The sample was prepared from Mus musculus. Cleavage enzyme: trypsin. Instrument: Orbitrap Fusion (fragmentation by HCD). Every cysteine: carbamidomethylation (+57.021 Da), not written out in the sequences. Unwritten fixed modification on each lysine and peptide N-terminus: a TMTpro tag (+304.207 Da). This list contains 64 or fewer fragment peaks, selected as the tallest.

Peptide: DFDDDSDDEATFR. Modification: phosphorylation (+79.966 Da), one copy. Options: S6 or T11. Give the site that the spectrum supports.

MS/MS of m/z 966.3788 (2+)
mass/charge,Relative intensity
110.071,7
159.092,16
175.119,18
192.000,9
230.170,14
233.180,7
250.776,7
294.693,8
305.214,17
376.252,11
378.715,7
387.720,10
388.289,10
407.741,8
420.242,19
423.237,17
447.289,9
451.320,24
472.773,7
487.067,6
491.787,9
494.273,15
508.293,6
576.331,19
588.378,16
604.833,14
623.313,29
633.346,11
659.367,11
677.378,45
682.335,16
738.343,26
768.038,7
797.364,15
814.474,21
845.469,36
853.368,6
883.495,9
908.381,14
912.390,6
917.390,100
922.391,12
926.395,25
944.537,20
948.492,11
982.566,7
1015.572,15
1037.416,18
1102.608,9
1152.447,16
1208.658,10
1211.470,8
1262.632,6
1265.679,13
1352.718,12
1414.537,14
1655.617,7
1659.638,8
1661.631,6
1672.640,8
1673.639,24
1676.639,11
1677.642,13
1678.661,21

It is on S6, making the peptide DFDDDS(ph)DDEATFR. The modification must be on S6, not on T11, to fit y3+ at 423.237, y5+ at 623.313 and y6+ at 738.343.

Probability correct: 0.99
Peak labels: 175.119 y1+, 305.214 whole tag, 420.242 b1+, 423.237 y3+, 494.273 y4+, 623.313 y5+, 682.335 b3+, 738.343 y6+, 797.364 b4+, 853.368 y7+, 912.390 b5+, 917.390 prec-H3PO4++, 922.391 y8-H3PO4+, 1037.416 y9-H3PO4+, 1152.447 y10-H3PO4+, 1211.470 b8-H3PO4+, 1414.537 y12-H3PO4+